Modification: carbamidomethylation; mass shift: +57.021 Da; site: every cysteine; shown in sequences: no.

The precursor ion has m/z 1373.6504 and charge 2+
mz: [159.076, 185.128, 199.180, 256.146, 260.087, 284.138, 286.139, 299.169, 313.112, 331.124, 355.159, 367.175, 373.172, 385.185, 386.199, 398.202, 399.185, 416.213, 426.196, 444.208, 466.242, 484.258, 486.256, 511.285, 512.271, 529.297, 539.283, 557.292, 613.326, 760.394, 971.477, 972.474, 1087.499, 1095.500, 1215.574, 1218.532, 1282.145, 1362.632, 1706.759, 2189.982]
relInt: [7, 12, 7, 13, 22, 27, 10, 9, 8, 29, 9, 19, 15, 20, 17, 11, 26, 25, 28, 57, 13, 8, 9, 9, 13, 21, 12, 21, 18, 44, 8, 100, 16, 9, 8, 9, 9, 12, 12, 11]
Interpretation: ASGDLIPWTVSEQFQDPDFGGLSGGR(+10) [99%]
PTMs: a heavy SILAC label on R26 | Calculated mass: 2745.2910 Da | Precursor error: -1.7 ppm | Explained intensity: 79% | Backbone bonds with an ion: 13 of 25 | Observed mass: 2745.286 Da | Order taken from the database: A1-S2, G3-D4, P7-V10, S11-Q13, F14-Q15, P17-D18, G20-L22
Matched peaks: 159.08: b2; 185.13: y1; 256.15: int(PW-CO); 260.09: int(SGD); 284.14: int(PW); 286.14: int(GDL); 299.17: y3; 313.11: b4-H2O; 331.12: b4; 367.18: int(PWT-H2O); 373.17: int(SGDL); 385.19: int(PWT); 386.20: y4; 416.21: a5; 426.20: b5-H2O; 444.21: b5; 529.30: a6; 539.28: b6-H2O; 557.29: b6; 613.33: y7; 760.39: y8; 972.47: y10; 1087.50: y11; 1095.50: y20(2+); 1362.63: y13; 1706.76: y16

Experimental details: Organism of origin: Homo sapiens. The sample: strain: HEK293T; material: nuclear extract pull-down; extract: mononucleosome pull-down, in-gel digest; bait: H2AK119ub1 mononucleosome and unmodified H2A mononucleosome mixed. Proteins were digested with trypsin. MS/MS on Q Exactive, fragmentation by HCD.